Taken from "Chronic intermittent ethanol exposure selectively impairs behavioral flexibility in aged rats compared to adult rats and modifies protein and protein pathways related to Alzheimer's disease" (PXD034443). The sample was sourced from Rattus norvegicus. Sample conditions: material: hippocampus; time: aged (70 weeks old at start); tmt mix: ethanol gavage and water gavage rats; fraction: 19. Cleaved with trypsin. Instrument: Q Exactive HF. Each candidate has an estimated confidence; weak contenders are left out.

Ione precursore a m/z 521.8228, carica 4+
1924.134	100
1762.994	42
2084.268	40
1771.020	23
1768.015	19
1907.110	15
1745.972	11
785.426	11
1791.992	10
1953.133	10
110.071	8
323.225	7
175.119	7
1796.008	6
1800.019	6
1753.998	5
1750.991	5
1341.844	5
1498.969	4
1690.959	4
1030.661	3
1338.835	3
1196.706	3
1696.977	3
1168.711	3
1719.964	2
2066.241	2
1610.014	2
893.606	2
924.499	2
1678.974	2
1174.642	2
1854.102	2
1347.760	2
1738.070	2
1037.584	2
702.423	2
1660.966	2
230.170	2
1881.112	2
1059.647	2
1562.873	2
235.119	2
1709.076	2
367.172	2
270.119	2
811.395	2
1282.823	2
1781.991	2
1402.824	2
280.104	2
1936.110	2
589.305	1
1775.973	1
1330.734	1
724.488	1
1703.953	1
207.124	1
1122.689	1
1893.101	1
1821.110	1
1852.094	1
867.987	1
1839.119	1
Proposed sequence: (tmtpro)-K(tmtpro)GVHLRPVNQTAR
P(correct): 90%
Other candidates: nothing close
PTMs: a TMTpro tag on the N-terminus and a TMTpro tag on K1; Elemental formula: C79[13C]14H160N26[15N]4O23; Theoretical neutral mass: 2083.2624 Da; Error: -0.1 ppm; Bond coverage: 9 of 12; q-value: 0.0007; Order not fixed by the main ion series: G2-V3, L5-R6, P7-V8
Identified fragments: y1 175.119, y5 589.305, y7 785.426, y12 1347.760, b3 893.606, b4 1030.661, b9 1610.014, b10 1738.070, b11 1839.119, y8-NH3 924.499, y9-NH3 1037.584, y10-NH3 1174.642, y12-NH3 1330.734, b6-NH3 1282.823, b11-H2O 1821.110, parent 2084.268, Imm-H 110.071